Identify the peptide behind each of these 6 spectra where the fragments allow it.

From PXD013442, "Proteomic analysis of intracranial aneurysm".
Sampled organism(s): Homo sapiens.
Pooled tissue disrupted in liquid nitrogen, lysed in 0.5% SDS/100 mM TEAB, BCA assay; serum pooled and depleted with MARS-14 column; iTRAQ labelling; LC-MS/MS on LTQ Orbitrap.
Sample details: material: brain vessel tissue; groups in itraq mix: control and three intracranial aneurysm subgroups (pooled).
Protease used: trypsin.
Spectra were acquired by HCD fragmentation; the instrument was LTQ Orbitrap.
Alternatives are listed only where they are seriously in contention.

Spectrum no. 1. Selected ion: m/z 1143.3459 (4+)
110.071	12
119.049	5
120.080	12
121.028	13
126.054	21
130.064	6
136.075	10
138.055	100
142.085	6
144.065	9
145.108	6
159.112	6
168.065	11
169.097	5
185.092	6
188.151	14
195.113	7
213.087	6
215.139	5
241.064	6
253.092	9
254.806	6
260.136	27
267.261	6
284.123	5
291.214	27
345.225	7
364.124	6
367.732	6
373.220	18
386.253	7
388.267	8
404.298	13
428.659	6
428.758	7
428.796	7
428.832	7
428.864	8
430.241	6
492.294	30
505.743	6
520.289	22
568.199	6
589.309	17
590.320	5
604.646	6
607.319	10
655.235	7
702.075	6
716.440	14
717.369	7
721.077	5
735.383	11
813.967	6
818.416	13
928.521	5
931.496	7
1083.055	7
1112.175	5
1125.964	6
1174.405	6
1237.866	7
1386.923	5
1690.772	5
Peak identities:
| m/z | ion |
|---|---|
| 291.214 | y1 +K[iTRAQ4plex] |
| 404.298 | y2 +L |
| 716.440 | y5 +PTN |
| 721.077 | y19+++ |
| 260.136 | b1 +[iTRAQ4plex]-D |
| 373.220 | b2 +L |
| 520.289 | b3 +F |
| 607.319 | b4 +S |
| 735.383 | b5 +Q |
| 589.309 | b4-H2O |
| 717.369 | b5-H2O |
| 818.416 | b6-H2O |
| 931.496 | b7-H2O |
| 345.225 | a2 |
| 492.294 | a3 |
| 110.071 | immonium H |
| 120.080 | immonium F |
| 136.075 | immonium Y |
| 145.108 | tag ion |
Candidate peptides:
1. [iTRAQ4plex]-DLFSQTLYTVSVSAVHDEGESPPVTAQETTRPVPAPTNLK[iTRAQ4plex] (confidence 0.60)
2. another sequence or form (confidence 0.40)

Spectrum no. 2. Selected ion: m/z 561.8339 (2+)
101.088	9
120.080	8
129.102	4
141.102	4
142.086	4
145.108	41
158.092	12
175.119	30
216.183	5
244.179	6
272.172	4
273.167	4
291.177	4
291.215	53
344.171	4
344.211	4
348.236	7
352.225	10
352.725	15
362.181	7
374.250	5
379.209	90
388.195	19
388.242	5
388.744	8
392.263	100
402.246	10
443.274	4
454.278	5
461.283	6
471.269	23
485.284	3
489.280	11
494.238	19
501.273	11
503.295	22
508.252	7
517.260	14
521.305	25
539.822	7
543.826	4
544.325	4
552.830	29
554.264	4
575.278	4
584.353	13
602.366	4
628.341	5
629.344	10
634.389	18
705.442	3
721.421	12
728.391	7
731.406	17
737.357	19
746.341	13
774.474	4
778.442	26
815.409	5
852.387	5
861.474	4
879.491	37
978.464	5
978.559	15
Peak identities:
| m/z | ion |
|---|---|
| 291.215 | y1 +K[iTRAQ4plex] |
| 392.263 | y2 +T |
| 521.305 | y3 +E |
| 634.389 | y4 +L |
| 721.421 | y5 +S |
| 778.442 | y6 +G |
| 879.491 | y7 +T |
| 244.179 | b1 +[iTRAQ4plex]-V |
| 402.246 | b3 +TG |
| 489.280 | b4 +S |
| 602.366 | b5 +L |
| 731.406 | b6 +E |
| 503.295 | y3-H2O |
| 861.474 | y7-H2O |
| 471.269 | b4-H2O |
| 584.353 | b5-H2O |
| 216.183 | a1 |
| 374.250 | a3 |
| 461.283 | a4 |
| 552.830 | p-H2O++ |
| 145.108 | tag ion |
Candidate peptides:
1. [iTRAQ4plex]-VTGSLETK[iTRAQ4plex] (confidence 0.99)
Mods: an iTRAQ 4-plex tag on the N-terminus and an iTRAQ 4-plex tag on K8 | Precursor mass error: -0.3 ppm | Intensity explained: 52% | Bonds covered: 7 of 7 | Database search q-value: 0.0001

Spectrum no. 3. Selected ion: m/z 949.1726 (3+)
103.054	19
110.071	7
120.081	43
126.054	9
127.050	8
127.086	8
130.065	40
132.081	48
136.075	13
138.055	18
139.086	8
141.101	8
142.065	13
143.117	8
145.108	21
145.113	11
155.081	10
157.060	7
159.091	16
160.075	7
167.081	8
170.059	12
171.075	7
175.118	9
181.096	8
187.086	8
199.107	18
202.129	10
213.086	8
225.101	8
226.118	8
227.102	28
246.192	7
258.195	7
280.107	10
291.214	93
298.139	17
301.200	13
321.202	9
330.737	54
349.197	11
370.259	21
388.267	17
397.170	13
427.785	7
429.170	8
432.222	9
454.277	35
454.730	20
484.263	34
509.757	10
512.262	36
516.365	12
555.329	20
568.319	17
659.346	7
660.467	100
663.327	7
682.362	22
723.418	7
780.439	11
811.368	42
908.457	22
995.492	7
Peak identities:
| m/z | ion |
|---|---|
| 291.214 | y1 +K[iTRAQ4plex] |
| 660.467 | y3 +PK[iTRAQ4plex] |
| 330.737 | y3++ |
| 258.195 | b1 +[iTRAQ4plex]-I |
| 555.329 | b4 +PEA |
| 723.418 | b6 +PA |
| 780.439 | b7 +G |
| 226.118 | int PAG |
| 298.139 | int PEA |
| 397.170 | int PPSD |
| 120.081 | immonium F |
Candidate peptides:
1. [iTRAQ4plex]-IPEAPAGPPSDFGLFLSDDDPK[iTRAQ4plex]K[iTRAQ4plex] (confidence 0.90)
Mods: an iTRAQ 4-plex tag on the N-terminus, an iTRAQ 4-plex tag on K22 and an iTRAQ 4-plex tag on K23 | Precursor mass error: +1.7 ppm | Intensity explained: 32% | Bonds covered: 6 of 22 | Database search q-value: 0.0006

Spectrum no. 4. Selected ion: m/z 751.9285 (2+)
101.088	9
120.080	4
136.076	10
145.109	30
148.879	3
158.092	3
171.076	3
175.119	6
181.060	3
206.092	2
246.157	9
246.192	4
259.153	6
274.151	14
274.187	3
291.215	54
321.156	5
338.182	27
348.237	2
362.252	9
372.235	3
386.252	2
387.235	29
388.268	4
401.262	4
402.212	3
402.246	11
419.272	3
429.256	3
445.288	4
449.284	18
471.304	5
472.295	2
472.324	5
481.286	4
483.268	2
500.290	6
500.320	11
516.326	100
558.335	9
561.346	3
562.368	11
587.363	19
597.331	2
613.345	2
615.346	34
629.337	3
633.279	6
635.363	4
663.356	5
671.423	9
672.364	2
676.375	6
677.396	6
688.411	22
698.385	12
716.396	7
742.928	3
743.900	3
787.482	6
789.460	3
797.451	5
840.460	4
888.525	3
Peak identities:
| m/z | ion |
|---|---|
| 291.215 | y1 +K[iTRAQ4plex] |
| 419.272 | y2 +Q |
| 516.326 | y3 +P |
| 587.363 | y4 +A |
| 688.411 | y5 +T |
| 787.482 | y6 +V |
| 888.525 | y7 +T |
| 274.151 | b1 +[iTRAQ4plex]-E |
| 387.235 | b2 +L |
| 500.320 | b3 +L |
| 615.346 | b4 +D |
| 716.396 | b5 +T |
| 274.187 | y1-NH3 |
| 401.262 | y2-H2O |
| 402.246 | y2-NH3 |
| 597.331 | b4-H2O |
| 698.385 | b5-H2O |
| 797.451 | b6-H2O |
| 246.157 | a1 |
| 472.324 | a3 |
| 742.928 | p-H2O++ |
| 145.109 | tag ion |
Candidate peptides:
1. [iTRAQ4plex]-ELLDTVTAPQK[iTRAQ4plex] (confidence 0.90)
Mods: an iTRAQ 4-plex tag on the N-terminus and an iTRAQ 4-plex tag on K11 | Precursor mass error: -11.4 ppm | Intensity explained: 63% | Bonds covered: 10 of 10 | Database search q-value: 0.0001

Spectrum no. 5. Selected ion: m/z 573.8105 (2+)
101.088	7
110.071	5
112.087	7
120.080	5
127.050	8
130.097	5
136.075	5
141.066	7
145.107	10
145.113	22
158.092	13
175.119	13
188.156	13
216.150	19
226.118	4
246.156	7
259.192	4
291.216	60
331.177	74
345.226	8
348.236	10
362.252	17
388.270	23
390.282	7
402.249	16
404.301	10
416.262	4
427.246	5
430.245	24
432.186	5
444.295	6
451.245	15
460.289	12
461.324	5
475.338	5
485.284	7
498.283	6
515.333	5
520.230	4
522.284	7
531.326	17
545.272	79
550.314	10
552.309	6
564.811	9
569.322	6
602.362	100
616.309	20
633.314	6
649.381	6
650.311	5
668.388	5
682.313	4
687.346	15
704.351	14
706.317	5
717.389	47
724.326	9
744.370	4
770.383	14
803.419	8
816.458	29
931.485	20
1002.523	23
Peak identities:
| m/z | ion |
|---|---|
| 175.119 | y1 +R |
| 246.156 | y2 +A |
| 460.289 | y4 +TL |
| 531.326 | y5 +A |
| 602.362 | y6 +A |
| 717.389 | y7 +D |
| 816.458 | y8 +V |
| 931.485 | y9 +D |
| 331.177 | b2 +[iTRAQ4plex]-AD |
| 430.245 | b3 +V |
| 545.272 | b4 +D |
| 616.309 | b5 +A |
| 687.346 | b6 +A |
| 158.092 | y1-NH3 |
| 770.383 | b7-H2O |
| 402.249 | a3 |
| 564.811 | p-H2O++ |
| 112.087 | immonium R-NH3 |
Candidate peptides:
1. [iTRAQ4plex]-ADVDAATLAR (confidence 0.99)
Mods: an iTRAQ 4-plex tag on the N-terminus | Precursor mass error: -8.5 ppm | Intensity explained: 54% | Bonds covered: 8 of 9 | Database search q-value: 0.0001

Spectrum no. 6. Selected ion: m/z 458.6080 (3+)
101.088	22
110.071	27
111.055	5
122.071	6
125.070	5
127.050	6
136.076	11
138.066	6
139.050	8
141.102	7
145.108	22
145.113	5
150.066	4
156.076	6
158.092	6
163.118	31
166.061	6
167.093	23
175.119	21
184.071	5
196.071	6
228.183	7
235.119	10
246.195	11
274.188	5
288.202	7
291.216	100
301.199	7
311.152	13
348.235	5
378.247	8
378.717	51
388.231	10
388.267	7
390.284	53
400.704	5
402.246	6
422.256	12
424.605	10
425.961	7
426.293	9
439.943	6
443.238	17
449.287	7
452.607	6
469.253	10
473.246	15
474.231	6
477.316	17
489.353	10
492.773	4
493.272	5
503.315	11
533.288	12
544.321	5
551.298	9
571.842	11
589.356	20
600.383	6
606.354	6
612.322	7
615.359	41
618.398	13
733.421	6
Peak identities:
| m/z | ion |
|---|---|
| 291.216 | y1 +K[iTRAQ4plex] |
| 390.284 | y2 +V |
| 489.353 | y3 +V |
| 618.398 | y4 +E |
| 733.421 | y5 +D |
| 503.315 | y6++ +K[iTRAQ4plex] |
| 571.842 | y7++ +H |
| 378.717 | b4++ |
| 443.238 | b5++ +E |
| 492.773 | b6++ +V |
| 274.188 | y1-NH3 |
| 600.383 | y4-H2O |
| 452.607 | p-H2O+++ |
| 110.071 | immonium H |
| 145.108 | tag ion |
| 493.272 | b6++ isotope |
Candidate peptides:
1. [iTRAQ4plex]-SHK[iTRAQ4plex]DEVVK[iTRAQ4plex] (confidence 0.99)
Mods: an iTRAQ 4-plex tag on the N-terminus, an iTRAQ 4-plex tag on K3 and an iTRAQ 4-plex tag on K8 | Precursor mass error: -1.3 ppm | Intensity explained: 42% | Bonds covered: 7 of 7 | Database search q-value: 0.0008